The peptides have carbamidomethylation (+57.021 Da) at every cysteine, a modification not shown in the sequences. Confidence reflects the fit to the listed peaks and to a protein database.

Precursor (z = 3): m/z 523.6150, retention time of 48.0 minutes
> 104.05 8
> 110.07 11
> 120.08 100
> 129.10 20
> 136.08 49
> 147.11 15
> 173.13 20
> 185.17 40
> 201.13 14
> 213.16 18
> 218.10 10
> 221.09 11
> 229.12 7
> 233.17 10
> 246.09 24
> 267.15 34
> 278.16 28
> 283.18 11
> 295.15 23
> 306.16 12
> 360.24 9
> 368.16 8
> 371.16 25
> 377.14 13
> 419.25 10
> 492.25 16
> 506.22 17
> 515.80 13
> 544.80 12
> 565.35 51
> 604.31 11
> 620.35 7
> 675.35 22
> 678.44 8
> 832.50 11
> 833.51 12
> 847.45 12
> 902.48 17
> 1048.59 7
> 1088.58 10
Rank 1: YGFISVNLAEDGKR
Conf.: secure, 99%
Monoisotopic mass: 1567.7995 Da
Intensity explained: 33%
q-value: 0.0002
Measured neutral mass: 1567.823 Da
Residues whose order the peaks leave open: Y1-G2, S5-V6, N7-L8, E10-D11, G12-R14
Assigned peaks: y3 at 360.24, y5 at 604.31, y6 at 675.35, y8 at 902.48, y10 at 1088.58, y10^2 at 544.80, b2 at 221.09, b3 at 368.16, imm F at 120.08, imm Y at 136.08

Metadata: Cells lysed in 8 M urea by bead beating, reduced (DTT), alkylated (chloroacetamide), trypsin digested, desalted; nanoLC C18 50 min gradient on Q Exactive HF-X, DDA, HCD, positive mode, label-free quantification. Recorded for this sample: material: bacterial cells; medium: meat simulation medium; time: exponential growth phase. Protein cleavage by trypsin. The instrument was Q Exactive HF-X, and the fragmentation method was HCD.